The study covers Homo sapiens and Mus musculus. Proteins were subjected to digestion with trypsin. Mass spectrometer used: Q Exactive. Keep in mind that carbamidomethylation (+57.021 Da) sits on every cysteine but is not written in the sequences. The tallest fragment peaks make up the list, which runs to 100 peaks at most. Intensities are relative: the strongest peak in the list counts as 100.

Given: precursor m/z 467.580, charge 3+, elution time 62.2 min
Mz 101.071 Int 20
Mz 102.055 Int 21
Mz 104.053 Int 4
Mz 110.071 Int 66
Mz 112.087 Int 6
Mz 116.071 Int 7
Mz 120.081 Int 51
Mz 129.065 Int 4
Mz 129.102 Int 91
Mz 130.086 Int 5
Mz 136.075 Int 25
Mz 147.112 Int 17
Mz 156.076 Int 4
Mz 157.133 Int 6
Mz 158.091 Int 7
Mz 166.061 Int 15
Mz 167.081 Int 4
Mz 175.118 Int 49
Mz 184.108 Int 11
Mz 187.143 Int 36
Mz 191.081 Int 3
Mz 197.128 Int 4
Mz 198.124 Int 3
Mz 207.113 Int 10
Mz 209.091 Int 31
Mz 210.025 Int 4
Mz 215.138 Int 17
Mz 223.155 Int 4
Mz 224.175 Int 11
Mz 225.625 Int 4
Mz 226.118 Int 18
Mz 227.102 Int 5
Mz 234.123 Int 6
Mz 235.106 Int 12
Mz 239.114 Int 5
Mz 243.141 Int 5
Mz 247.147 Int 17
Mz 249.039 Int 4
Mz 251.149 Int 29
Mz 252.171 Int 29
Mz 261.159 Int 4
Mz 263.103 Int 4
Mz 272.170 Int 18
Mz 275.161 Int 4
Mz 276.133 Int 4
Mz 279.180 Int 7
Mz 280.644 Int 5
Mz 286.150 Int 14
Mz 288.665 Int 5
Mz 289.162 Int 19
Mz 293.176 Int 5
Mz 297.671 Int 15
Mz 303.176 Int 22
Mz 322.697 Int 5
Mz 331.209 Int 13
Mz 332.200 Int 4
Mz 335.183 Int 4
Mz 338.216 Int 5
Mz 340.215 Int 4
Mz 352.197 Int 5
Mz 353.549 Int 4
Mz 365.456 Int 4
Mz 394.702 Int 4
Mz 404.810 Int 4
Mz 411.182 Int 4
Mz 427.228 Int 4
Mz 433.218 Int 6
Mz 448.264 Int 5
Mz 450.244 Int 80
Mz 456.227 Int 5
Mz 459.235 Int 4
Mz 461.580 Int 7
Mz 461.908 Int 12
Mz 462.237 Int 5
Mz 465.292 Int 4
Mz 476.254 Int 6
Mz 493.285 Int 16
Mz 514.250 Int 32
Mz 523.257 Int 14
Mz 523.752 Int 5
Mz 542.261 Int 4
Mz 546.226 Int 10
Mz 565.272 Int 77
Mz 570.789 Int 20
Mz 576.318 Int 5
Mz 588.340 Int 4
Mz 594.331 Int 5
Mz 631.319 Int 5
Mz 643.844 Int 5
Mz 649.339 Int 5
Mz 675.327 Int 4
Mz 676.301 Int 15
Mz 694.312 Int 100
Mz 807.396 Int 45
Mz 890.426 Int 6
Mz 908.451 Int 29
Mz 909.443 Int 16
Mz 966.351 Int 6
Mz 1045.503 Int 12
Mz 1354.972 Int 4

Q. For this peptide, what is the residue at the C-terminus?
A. Arginine (R).

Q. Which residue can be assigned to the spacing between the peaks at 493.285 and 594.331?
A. With a residue mass of 101.048, threonine (T) matches the gap of 101.046.

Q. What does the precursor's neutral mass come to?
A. Take the m/z, subtract 1.00728, multiply what remains by 3, and you get 1399.718 Da.

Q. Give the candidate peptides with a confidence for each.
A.
* NKIHTLEDFQR (almost certain)

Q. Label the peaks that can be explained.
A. 175.118 -> y(1), 303.176 -> y(2), 450.244 -> y(3), 225.625 -> y(3)++, 565.272 -> y(4), 694.312 -> y(5), 807.396 -> y(6), 908.451 -> y(7), 1045.503 -> y(8), 523.257 -> y(8)++, 643.844 -> y(10)++, 493.285 -> b(4), 247.147 -> b(4)++, 594.331 -> b(5), 297.671 -> b(5)++, 158.091 -> y(1)-NH3, 286.150 -> y(2)-NH3, 433.218 -> y(3)-NH3, 676.301 -> y(5)-H2O, 890.426 -> y(7)-H2O, 514.250 -> y(8)-H2O++, 570.789 -> y(9)-H2O++, 226.118 -> b(2)-NH3, 338.216 -> b(3)-H2O, 576.318 -> b(5)-H2O, 288.665 -> b(5)-H2O++, 465.292 -> a(4), 461.580 -> precursor-H2O+++, 461.908 -> precursor-NH3+++, 187.143 -> int(TL-CO), 197.128 -> int(TL-H2O), 215.138 -> int(TL), 223.155 -> int(IH-CO), 235.106 -> int(DF-CO), 239.114 -> int(HT), 251.149 -> int(IH), 263.103 -> int(DF), 276.133 -> int(FQ), 352.197 -> int(IHT), 101.071 -> imm. Q, 102.055 -> imm. E, 110.071 -> imm. H, 112.087 -> imm. R-NH3, 120.081 -> imm. F